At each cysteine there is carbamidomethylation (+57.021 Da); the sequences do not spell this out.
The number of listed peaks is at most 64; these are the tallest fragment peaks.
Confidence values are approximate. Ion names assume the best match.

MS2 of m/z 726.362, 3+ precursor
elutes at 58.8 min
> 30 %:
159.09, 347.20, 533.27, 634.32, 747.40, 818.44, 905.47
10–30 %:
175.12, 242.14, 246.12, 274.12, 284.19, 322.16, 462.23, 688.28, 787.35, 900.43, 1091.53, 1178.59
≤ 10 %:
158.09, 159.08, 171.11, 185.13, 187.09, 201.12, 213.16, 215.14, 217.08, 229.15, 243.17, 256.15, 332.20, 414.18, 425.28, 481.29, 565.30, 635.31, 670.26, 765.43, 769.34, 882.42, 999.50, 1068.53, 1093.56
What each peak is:
175.12  y1 +R
347.20  y3 +TA
462.23  y4 +D
533.27  y5 +A
634.32  y6 +T
747.40  y7 +L
818.44  y8 +A
905.47  y9 +S
1178.59  y11 +SW
171.11  b2 +VA
688.28  b7
787.35  b8 +V
900.43  b9 +L
999.50  b10 +V
158.09  y1-NH3
670.26  b7-H2O
769.34  b8-H2O
882.42  b9-H2O
1068.53  b11-H2O
159.08  internal AS
185.13  internal AL
213.16  internal VL
215.14  internal LT
217.08  internal SE
246.12  internal SW-CO
274.12  internal SW
159.09  W immonium
Proposed peptides:
* VASEGDEVLVSWSALTADTAR (high, 99%)
Molecular formula: C93H149N25O35
Theoretical neutral mass: 2176.0648 Da
Bonds covered: 13 of 20
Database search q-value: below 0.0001
Organism: Myxococcus xanthus

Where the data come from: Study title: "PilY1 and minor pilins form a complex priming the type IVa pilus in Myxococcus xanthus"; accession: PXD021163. The sample analysed here came from Myxococcus xanthus DK 1622. Sample conditions: strain: DK1622 derivative. The digestion used trypsin. Acquisition instrument: Q Exactive.